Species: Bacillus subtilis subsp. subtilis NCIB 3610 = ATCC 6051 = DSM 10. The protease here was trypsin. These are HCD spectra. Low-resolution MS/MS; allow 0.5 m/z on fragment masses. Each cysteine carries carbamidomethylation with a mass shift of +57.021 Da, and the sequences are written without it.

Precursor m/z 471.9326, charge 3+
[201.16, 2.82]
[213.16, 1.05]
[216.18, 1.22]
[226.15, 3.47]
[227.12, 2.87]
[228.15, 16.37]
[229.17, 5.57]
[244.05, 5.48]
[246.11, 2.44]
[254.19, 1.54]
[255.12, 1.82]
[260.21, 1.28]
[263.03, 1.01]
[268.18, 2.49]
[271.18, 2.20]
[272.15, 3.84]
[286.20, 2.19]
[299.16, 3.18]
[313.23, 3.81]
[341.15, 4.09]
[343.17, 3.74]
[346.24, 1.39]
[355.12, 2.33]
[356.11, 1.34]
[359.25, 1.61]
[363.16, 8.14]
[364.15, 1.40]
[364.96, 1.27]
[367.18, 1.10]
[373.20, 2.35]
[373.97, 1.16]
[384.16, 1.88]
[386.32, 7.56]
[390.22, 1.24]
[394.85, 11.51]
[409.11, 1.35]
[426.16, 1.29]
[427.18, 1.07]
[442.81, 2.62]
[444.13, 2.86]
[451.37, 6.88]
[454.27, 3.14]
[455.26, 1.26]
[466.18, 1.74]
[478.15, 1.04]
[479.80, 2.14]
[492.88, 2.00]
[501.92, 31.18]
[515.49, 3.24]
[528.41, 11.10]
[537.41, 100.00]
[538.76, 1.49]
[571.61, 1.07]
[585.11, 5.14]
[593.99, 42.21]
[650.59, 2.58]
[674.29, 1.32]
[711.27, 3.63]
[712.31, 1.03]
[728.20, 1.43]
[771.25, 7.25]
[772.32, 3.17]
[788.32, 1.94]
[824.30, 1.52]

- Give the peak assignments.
  y3 +TSR (363.16); y7^2+ (394.85); y8^2+ +L (451.37); y9^2+ +T (501.92); y10^2+ +A (537.41); y11^2+ +I (593.99); y12^2+ +L (650.59); b3 +GGL (228.15); b4 +I (341.15); y2-18 (244.05); y10-18^2+ (528.41); y3 isotope (364.15)

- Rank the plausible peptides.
    GGLIATLPGRDTSR: 0.99

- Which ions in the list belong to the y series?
  y3, y7, y8, y9, y10, y11 and y12.